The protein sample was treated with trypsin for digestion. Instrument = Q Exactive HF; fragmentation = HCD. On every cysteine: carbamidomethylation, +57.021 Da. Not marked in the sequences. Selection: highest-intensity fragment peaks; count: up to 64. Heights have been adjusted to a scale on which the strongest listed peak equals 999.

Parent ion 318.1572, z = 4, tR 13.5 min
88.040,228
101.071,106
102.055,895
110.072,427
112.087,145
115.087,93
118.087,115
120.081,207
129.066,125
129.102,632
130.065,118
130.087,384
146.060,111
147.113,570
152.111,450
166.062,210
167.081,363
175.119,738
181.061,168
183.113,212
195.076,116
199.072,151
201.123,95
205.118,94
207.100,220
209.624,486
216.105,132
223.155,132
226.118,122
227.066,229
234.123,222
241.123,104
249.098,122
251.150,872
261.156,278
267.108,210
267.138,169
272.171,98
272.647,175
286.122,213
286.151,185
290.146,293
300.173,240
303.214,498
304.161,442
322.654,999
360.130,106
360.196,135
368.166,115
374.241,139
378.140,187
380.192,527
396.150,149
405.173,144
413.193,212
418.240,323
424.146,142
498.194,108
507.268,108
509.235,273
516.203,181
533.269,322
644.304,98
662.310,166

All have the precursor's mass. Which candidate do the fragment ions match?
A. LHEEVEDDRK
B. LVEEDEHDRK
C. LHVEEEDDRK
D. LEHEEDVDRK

Select A (LHEEVEDDRK).

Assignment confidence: firm
Peak assignments:
immonium D 88.040
immonium E 102.055
immonium H 110.072
immonium R-NH3 112.087
y1-H2O 129.102
y1-NH3 130.087
y1 147.113
y2++ 152.111
y3++ 209.624
a2 223.155
HE-H2O internal 249.098
b2 251.150
HE internal 267.108
y4++ 267.138
y2 303.214
y5-H2O++ 322.654
HEE-H2O internal 378.140
b3 380.192
HEE internal 396.150
y3 418.240
b4 509.235
EDDR internal 516.203
y4 533.269
y5-H2O 644.304
y5 662.310